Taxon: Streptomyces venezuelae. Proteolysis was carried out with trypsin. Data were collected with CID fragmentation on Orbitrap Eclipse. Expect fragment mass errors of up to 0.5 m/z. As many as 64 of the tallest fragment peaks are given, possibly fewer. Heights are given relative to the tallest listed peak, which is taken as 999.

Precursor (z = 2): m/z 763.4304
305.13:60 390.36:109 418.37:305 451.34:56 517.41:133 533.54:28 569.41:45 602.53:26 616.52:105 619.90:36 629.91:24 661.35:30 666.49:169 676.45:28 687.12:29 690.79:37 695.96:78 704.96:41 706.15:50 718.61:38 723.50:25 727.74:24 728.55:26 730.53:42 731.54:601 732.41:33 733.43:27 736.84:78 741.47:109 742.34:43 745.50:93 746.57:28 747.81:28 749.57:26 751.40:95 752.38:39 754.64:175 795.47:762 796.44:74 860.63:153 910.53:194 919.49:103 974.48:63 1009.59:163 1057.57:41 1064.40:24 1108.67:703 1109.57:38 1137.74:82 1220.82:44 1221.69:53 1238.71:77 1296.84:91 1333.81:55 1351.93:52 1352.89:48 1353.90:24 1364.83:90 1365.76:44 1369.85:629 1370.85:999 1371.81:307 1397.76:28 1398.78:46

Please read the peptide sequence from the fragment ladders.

The uncharged mass of the precursor at m/z 763.4304 (2+) is 1524.846 Da.

y ions: C-terminus first, starting mass water plus a proton (19.018):
y(n) 666.49: +647.47 = a stretch of undetermined residues
y(n) 795.47: +128.98 = E
y(n) 910.53: +115.06 = D
y(n) 1009.59: +99.06 = V
y(n) 1108.67: +99.08 = V
Gap between the last y ion and the whole peptide (MH+): 417.18 = L/I with the terminal +304.21

b ladder as read from the N-terminus, with a proton (1.007) as the base:
b1 418.37: +417.36 = L/I with the terminal +304.21
b2 517.41: +99.04 = V
b3 616.52: +99.11 = V
b4 731.54: +115.02 = D
b5 860.63: +129.09 = E
b7 1137.74: +277.11 = a gap that may be N + Y (this step gives no order)
b8 1238.71: +100.97 = T
b9 1351.93: +113.22 = L/I
Difference between MH+ less water and the last b ion: 155.91 = R

Combined: (tmtpro)-LVVDE(277.11 Da)TLR. These steps give only the mass of each gap. Any L could be I.

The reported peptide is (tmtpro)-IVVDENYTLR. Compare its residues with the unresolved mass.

The gap of 277.11 is NY, calculated 277.106.
The whole peptide comes to 1524.847 Da, against 1524.846 measured.

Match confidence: 0.99
Annotation:
390.36 a1
418.37 b1
517.41 b2
616.52 b3
666.49 y5
731.54 b4
732.41 b4 isotope
754.64 precursor-H2O 2+
795.47 y6
796.44 y6 isotope
860.63 b5
910.53 y7
1009.59 y8
1108.67 y9
1109.57 y9 isotope
1137.74 b7
1220.82 b8-H2O
1221.69 b8-NH3
1238.71 b8
1333.81 b9-H2O
1351.93 b9
1352.89 b9 isotope